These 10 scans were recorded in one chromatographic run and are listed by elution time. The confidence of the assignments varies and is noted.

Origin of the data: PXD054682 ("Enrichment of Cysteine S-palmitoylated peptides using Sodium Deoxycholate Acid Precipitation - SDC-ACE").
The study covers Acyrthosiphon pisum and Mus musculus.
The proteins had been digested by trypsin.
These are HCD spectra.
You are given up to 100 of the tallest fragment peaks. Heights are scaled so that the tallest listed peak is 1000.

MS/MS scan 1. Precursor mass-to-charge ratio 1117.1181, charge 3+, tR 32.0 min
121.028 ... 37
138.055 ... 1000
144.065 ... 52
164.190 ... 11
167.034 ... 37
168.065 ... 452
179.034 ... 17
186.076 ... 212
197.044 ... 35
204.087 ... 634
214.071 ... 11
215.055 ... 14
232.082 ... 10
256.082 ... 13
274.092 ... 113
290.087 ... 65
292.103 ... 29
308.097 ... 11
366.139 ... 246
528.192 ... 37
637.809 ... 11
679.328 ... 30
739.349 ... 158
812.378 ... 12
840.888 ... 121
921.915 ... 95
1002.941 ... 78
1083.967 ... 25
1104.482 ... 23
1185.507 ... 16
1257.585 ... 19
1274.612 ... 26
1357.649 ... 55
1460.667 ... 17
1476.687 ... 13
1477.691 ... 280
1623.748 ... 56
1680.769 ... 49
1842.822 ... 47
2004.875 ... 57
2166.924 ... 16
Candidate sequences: no reliable match

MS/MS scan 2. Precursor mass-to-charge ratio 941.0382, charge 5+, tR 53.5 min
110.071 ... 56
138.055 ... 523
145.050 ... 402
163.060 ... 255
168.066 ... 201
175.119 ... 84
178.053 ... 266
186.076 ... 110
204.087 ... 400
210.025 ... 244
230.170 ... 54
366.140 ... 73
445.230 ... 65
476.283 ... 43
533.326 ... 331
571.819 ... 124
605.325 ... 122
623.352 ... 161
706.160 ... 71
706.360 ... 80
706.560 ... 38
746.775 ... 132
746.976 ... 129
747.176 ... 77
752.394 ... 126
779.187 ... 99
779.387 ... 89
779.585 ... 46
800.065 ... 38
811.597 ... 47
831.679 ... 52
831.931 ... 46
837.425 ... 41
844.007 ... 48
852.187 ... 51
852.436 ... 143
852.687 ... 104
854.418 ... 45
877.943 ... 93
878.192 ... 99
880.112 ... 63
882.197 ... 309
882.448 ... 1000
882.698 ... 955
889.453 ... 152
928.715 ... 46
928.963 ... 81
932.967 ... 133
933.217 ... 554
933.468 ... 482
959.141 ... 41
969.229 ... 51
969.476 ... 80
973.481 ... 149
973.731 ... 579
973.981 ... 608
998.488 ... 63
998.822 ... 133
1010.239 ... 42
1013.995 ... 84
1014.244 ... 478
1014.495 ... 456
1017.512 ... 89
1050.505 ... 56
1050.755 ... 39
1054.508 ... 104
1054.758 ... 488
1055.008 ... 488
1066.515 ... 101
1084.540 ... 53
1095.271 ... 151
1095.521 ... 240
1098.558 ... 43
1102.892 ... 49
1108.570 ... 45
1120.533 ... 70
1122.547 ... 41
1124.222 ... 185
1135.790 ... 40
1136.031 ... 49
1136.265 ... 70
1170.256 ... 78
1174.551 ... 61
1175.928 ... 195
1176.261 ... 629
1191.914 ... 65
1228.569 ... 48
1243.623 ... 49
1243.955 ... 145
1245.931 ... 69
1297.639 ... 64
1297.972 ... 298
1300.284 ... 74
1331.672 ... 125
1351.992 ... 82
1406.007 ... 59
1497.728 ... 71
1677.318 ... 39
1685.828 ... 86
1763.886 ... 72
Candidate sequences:
1. (+304.21)-LDC(+57.02)RHEN(+1378.48)NTK(+304.21)DNSIQHEFSLTR (0.90)
Peak assignments: 882.448 Y1++++ 13C, 882.698 Y1++++ 13C2, 1176.261 Y1+++ 13C, 973.981 Y3++++ 13C2, 973.731 Y3++++ 13C, 933.217 Y2++++ 13C, 138.055 oxonium HexNAc fragment, 1054.758 Y5++++ 13C, 1055.008 Y5++++ 13C2, 933.468 Y2++++ 13C2, 204.087 oxonium HexNAc, 533.326 b2, 882.197 Y1++++, 168.066 oxonium HexNAc-2H2O, 1175.928 Y1+++, 623.352 y5, 889.453 y7, 973.481 Y3++++, 1243.955 Y2+++ 13C, 932.967 Y2++++, 752.394 y6, 1331.672 y11, 186.076 oxonium HexNAc-H2O, 1054.508 Y5++++, 1017.512 y8, 175.119 y1, 1013.995 Y4++++, 366.140 oxonium HexHexNAc, 445.230 y7++, 1297.639 Y3+++, 110.071 immonium H, 1243.623 Y2+++, 476.283 y4

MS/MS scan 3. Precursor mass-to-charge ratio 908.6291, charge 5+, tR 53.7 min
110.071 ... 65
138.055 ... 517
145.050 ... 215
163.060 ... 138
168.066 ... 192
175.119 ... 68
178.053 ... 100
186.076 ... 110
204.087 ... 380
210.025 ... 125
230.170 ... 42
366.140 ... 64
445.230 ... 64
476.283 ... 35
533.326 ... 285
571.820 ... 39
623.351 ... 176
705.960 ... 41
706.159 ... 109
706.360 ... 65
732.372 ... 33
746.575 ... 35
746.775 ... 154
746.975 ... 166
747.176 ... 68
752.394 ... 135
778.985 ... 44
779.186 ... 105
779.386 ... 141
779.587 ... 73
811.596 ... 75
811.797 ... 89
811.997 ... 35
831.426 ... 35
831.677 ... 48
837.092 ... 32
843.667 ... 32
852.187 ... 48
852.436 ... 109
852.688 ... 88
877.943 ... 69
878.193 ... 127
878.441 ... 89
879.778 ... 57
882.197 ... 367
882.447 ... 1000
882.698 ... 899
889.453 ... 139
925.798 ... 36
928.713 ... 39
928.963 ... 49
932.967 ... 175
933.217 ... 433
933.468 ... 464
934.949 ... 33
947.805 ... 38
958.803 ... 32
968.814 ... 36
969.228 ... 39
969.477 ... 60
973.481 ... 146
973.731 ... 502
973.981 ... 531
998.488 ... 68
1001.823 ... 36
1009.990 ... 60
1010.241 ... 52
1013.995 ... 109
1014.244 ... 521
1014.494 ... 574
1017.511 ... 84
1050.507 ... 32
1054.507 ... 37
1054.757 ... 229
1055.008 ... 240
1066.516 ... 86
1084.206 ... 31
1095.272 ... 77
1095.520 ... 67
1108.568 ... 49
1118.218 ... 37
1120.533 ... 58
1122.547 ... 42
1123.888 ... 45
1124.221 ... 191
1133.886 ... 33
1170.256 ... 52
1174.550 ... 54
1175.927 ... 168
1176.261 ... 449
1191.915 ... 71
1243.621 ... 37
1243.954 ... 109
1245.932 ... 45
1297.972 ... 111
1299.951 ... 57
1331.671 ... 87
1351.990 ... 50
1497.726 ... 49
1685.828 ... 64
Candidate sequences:
1. (+304.21)-LDC(+57.02)RHEN(+1216.42)NTK(+304.21)DNSIQHEFSLTR (0.90)
Peak assignments: 882.447 Y1++++ 13C, 882.698 Y1++++ 13C2, 973.981 Y3++++ 13C2, 138.055 oxonium HexNAc fragment, 973.731 Y3++++ 13C, 933.468 Y2++++ 13C2, 1176.261 Y1+++ 13C, 933.217 Y2++++ 13C, 204.087 oxonium HexNAc, 882.197 Y1++++, 533.326 b2, 168.066 oxonium HexNAc-2H2O, 623.351 y5, 932.967 Y2++++, 1175.927 Y1+++, 973.481 Y3++++, 779.386 Y3^5 13C2, 889.453 y7, 752.394 y6, 186.076 oxonium HexNAc-H2O, 706.159 Y1^5 13C, 1013.995 Y4++++, 1243.954 Y2+++ 13C, 779.186 Y3^5 13C, 1331.671 y11, 1017.511 y8, 779.587 Y3^5 13C3, 175.119 y1, 706.360 Y1^5 13C2, 110.071 immonium H, 445.230 y7++, 366.140 oxonium HexHexNAc, 831.677 Y0++++ 13C, 778.985 Y3^5, 705.960 Y1^5, 1243.621 Y2+++, 1054.507 Y5++++, 746.575 Y2^5, 476.283 y4, 831.426 Y0++++

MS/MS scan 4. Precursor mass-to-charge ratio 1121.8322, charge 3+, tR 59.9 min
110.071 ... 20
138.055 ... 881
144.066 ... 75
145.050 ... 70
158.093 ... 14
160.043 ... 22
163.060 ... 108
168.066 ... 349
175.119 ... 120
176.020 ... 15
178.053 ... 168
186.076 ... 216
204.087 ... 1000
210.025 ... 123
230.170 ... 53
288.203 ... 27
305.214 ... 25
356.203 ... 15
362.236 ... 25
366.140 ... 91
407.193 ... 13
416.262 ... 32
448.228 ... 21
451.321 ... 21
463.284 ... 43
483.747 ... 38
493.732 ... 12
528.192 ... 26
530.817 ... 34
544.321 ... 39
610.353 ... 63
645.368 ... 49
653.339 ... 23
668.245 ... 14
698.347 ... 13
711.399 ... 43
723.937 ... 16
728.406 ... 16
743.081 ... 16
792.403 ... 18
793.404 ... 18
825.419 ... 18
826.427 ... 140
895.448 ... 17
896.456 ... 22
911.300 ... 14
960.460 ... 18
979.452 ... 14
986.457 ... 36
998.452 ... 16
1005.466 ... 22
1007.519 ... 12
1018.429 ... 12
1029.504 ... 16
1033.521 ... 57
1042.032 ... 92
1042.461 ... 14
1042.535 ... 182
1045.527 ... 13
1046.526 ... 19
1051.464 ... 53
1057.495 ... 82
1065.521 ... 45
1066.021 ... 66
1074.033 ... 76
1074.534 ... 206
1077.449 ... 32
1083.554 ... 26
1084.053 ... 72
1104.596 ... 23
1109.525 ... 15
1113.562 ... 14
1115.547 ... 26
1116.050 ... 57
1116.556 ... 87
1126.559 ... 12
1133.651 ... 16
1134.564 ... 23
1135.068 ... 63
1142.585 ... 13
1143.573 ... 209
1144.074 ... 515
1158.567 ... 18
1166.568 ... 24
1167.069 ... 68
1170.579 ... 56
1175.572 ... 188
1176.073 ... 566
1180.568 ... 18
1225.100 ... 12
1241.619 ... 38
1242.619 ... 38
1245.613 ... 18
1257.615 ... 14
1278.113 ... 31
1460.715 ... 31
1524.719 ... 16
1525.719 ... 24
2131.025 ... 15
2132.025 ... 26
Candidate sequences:
1. (+304.21)-GTFTDC(+57.02)ALAN(+1216.42)M(+15.99)TQQIR (0.90)
Peak assignments: 204.087 oxonium HexNAc, 138.055 oxonium HexNAc fragment, 168.066 oxonium HexNAc-2H2O, 186.076 oxonium HexNAc-H2O, 1175.572 Y1++, 826.427 b5, 175.119 y1, 366.140 oxonium HexHexNAc, 1057.495 b7, 1074.033 Y0++, 144.066 oxonium HexNAc fragment, 610.353 b3, 1170.579 b8, 645.368 y5, 711.399 b4, 463.284 b2, 544.321 y4, 1242.619 b9 13C, 1241.619 b9, 986.457 b6, 416.262 y3, 288.203 y2, 528.192 oxonium Hex2HexNAc, 305.214 intact tag, 362.236 b1, 793.404 y6 13C, 960.460 y8-NH3, 792.403 y6, 1029.504 a7, 728.406 y6-CH4SO, 158.093 y1-NH3, 1142.585 a8

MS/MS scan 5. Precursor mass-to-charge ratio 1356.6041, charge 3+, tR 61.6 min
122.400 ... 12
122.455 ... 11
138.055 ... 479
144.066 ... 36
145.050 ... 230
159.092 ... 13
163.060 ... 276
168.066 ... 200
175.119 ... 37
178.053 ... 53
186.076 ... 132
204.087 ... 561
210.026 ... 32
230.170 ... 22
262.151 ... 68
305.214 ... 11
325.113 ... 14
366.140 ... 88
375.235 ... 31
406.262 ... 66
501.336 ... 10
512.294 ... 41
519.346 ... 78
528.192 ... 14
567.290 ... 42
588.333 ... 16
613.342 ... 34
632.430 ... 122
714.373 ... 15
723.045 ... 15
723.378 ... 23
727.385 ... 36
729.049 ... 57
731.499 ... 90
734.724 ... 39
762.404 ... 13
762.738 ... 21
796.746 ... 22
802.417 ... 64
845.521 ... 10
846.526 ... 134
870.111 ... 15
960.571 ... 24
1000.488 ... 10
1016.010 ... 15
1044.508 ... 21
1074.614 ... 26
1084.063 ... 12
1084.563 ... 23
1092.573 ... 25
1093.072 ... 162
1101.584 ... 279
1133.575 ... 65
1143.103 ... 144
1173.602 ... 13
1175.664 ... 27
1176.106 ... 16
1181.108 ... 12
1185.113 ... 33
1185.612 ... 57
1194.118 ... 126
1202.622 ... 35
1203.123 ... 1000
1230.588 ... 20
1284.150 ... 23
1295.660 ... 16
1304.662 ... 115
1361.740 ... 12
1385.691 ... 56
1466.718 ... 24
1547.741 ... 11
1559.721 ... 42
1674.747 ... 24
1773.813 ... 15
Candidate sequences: no reliable match

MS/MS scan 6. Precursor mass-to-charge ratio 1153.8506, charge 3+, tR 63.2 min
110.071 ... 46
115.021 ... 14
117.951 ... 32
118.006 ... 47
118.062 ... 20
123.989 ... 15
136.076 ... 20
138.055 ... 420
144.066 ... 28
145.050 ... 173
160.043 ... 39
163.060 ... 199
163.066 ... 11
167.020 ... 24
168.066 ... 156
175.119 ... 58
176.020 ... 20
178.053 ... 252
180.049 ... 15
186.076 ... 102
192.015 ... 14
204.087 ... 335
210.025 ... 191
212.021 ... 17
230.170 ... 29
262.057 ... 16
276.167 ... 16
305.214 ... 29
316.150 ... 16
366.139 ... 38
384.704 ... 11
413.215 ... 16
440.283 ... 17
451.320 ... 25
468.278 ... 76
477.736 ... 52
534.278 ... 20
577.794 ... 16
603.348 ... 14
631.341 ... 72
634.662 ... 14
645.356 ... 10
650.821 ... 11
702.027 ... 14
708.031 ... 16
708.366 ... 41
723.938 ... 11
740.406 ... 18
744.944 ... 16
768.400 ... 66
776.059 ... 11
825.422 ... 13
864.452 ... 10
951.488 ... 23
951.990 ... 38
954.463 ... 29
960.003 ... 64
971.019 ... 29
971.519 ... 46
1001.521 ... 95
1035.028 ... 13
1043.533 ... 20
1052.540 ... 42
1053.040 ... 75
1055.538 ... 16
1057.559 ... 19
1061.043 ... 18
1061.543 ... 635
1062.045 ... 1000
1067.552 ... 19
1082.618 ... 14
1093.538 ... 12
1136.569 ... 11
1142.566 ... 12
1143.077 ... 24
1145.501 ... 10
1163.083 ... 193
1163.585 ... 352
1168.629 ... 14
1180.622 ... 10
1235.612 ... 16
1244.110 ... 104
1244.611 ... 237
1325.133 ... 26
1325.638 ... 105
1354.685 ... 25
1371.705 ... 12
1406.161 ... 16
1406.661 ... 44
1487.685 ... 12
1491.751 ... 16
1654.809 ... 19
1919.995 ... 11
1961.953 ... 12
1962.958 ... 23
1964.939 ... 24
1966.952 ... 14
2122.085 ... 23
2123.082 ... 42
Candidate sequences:
1. (+304.21)-YYHGELSYLN(+1540.53)VTR (0.90)
Peak assignments: 1062.045 Y1++ 13C, 1061.543 Y1++, 138.055 oxonium HexNAc fragment, 1163.585 Y2++ 13C, 204.087 oxonium HexNAc, 1244.611 Y3++ 13C, 1163.083 Y2++, 168.066 oxonium HexNAc-2H2O, 1244.110 Y3++, 186.076 oxonium HexNAc-H2O, 468.278 b1, 631.341 b2, 768.400 b3, 960.003 Y0++, 175.119 y1, 477.736 b5++, 110.071 immonium H, 1406.661 Y5++ 13C, 2123.082 Y1 13C, 366.139 oxonium HexHexNAc, 954.463 b5, 305.214 intact tag, 144.066 oxonium HexNAc fragment, 1325.133 Y4++, 2122.085 Y1, 534.278 b6++, 136.076 immonium Y, 1067.552 b6, 740.406 a3, 440.283 a1, 577.794 b7++, 708.031 Y1+++, 1406.161 Y5++, 276.167 y2, 413.215 b4++, 603.348 a2, 825.422 b4, 1136.569 b7-H2O, 384.704 b3++

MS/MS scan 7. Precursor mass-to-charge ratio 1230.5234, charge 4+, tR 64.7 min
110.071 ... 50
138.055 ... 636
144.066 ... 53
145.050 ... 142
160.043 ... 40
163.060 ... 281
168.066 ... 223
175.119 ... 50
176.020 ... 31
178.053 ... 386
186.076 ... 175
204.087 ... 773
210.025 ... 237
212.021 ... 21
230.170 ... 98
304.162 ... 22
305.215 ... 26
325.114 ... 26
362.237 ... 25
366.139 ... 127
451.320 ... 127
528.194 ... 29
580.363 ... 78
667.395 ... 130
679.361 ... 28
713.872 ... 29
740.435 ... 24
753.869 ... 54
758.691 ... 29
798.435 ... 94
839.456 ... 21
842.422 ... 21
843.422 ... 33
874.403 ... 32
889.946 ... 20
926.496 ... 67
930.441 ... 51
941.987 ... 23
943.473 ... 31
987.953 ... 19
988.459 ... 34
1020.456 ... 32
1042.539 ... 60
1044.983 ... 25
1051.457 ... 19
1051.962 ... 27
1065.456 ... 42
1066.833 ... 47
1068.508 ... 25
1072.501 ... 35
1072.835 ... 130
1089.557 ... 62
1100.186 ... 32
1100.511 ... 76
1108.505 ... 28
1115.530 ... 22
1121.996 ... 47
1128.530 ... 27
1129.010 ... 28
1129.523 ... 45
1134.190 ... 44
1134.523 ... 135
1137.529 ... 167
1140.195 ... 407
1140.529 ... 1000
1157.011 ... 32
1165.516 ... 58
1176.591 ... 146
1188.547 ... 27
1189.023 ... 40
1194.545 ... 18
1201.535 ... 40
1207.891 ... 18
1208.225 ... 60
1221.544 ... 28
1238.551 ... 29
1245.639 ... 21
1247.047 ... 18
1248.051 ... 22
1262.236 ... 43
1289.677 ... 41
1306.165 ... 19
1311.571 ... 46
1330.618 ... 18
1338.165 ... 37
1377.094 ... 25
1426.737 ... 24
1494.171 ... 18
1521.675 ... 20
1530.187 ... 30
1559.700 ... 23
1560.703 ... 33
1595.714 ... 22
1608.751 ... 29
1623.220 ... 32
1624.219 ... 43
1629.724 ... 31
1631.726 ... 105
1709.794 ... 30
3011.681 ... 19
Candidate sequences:
1. (+304.21)-GN(+1702.58)YTVC(+57.02)QNDLC(+57.02)C(+57.02)HLSYQMSEK(+304.21) as its M+1 isotope (0.90)
Peak assignments: 1140.529 Y1+++ 13C, 204.087 oxonium HexNAc, 138.055 oxonium HexNAc fragment, 1140.195 Y1+++, 168.066 oxonium HexNAc-2H2O, 186.076 oxonium HexNAc-H2O, 1176.591 y7, 1072.835 Y0+++ 13C, 667.395 y3, 451.320 y1, 366.139 oxonium HexHexNAc, 798.435 y4, 580.363 y2, 926.496 y5, 1089.557 y6, 1208.225 Y2+++ 13C, 144.066 oxonium HexNAc fragment, 930.441 y12++, 110.071 immonium H, 1289.677 y8, 1189.023 y16++, 1072.501 Y0+++, 988.459 y13++ 13C, 1020.456 b14++, 1629.724 b11, 1709.794 Y1++, 528.194 oxonium Hex2HexNAc, 713.872 y9++, 1238.551 y17++, 305.215 intact tag, 1044.983 y14++, 362.237 b1, 1426.737 y9, 839.456 b5, 987.953 y13++, 1207.891 Y2+++

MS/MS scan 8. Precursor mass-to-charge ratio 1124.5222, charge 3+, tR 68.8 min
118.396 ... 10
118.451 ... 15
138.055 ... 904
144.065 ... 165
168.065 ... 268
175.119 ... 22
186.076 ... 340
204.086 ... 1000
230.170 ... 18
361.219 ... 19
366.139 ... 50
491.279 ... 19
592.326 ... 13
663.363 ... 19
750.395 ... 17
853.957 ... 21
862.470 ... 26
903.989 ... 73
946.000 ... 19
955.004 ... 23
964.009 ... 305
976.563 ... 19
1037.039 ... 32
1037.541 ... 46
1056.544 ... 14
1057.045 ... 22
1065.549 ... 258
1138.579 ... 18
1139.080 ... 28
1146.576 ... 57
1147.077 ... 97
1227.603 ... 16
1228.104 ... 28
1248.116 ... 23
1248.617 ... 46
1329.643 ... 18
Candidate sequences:
1. (+304.21)-GETASLLC(+57.02)N(+1647.61)ISVR (0.90)
Peak assignments: 204.086 oxonium HexNAc, 138.055 oxonium HexNAc fragment, 186.076 oxonium HexNAc-H2O, 964.009 Y1++, 168.065 oxonium HexNAc-2H2O, 1065.549 Y2++, 144.065 oxonium HexNAc fragment, 1147.077 Y3++ 13C, 1146.576 Y3++, 366.139 oxonium HexHexNAc, 1037.541 Y1+Fuc++ 13C, 1037.039 Y1+Fuc++, 1228.104 Y4++ 13C, 1139.080 Y2+Fuc++ 13C, 862.470 Y0++, 175.119 y1, 361.219 y3, 491.279 b2, 976.563 b7, 663.363 b4, 1138.579 Y2+Fuc++, 750.395 b5, 1227.603 Y4++, 592.326 b3

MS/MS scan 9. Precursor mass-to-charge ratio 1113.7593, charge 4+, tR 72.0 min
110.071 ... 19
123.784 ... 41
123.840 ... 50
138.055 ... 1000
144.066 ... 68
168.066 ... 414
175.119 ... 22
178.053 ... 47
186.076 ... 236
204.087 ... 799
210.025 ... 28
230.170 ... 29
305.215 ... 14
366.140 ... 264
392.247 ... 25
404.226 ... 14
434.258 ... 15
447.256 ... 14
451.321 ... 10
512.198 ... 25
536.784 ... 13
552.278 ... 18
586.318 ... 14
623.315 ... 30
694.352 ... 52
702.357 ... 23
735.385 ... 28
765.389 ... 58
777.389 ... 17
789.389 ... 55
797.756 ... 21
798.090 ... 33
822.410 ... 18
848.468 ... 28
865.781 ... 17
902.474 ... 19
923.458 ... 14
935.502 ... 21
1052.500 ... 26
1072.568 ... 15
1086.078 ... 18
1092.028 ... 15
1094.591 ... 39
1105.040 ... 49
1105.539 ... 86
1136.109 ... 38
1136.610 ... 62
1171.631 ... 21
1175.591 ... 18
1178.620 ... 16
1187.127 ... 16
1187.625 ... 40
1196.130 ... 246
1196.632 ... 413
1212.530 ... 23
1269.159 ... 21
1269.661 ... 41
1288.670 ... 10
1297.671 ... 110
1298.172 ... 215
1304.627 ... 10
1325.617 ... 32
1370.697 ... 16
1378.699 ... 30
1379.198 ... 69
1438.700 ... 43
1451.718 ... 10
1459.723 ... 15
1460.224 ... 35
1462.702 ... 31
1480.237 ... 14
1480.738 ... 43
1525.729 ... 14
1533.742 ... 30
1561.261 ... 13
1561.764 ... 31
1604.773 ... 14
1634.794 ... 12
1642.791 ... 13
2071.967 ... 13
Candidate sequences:
1. (+304.21)-EATEISHVLLC(+57.02)NITQR carrying about 2264 Da of N-glycan of unsettled composition (0.90)
Peak assignments: 138.055 oxonium HexNAc fragment, 204.087 oxonium HexNAc, 168.066 oxonium HexNAc-2H2O, 1196.632 Y1++ 13C, 366.140 oxonium HexHexNAc, 1196.130 Y1++, 186.076 oxonium HexNAc-H2O, 1298.172 Y2++ 13C, 1297.671 Y2++, 1379.198 Y3++ 13C, 144.066 oxonium HexNAc fragment, 1269.661 Y1+Fuc++ 13C, 1094.591 Y0++, 1460.224 Y4++ 13C, 798.090 Y1+++ 13C, 1378.699 Y3++, 848.468 b5, 735.385 b4, 512.198 oxonium HexHexNAcFuc, 175.119 y1, 935.502 b6, 1171.631 b8, 797.756 Y1+++, 1269.159 Y1+Fuc++, 110.071 immonium H, 1370.697 Y2+Fuc++, 1459.723 Y4++, 1072.568 b7, 434.258 b1, 305.215 intact tag, 586.318 b8++, 404.226 y3, 536.784 b7++

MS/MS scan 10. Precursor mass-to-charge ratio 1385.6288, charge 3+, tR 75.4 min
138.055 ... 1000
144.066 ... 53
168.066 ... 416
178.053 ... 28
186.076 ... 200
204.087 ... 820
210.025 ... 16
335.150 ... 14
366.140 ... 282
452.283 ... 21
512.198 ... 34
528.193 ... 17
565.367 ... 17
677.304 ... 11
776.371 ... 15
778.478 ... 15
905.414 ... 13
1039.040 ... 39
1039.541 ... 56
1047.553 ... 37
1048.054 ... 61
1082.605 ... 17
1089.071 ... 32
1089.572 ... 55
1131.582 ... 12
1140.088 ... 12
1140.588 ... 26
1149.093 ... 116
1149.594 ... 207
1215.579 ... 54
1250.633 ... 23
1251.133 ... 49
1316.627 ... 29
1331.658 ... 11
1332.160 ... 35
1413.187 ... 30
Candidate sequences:
1. (+304.21)-FLNVTPNVEVNVEC(+57.02)R with an N-glycan of about 2061 Da, composition not settled (0.90)
Peak assignments: 138.055 oxonium HexNAc fragment, 204.087 oxonium HexNAc, 168.066 oxonium HexNAc-2H2O, 366.140 oxonium HexHexNAc, 1149.594 Y1++ 13C, 186.076 oxonium HexNAc-H2O, 1149.093 Y1++, 1048.054 Y0++ 13C, 1215.579 y10, 144.066 oxonium HexNAc fragment, 1251.133 Y2++ 13C, 1047.553 Y0++, 512.198 oxonium HexHexNAcFuc, 1316.627 y11, 1250.633 Y2++, 452.283 b1, 528.193 oxonium Hex2HexNAc, 565.367 b2, 776.371 y6, 778.478 b4, 335.150 y2, 905.414 y7, 677.304 y5, 1331.658 Y3++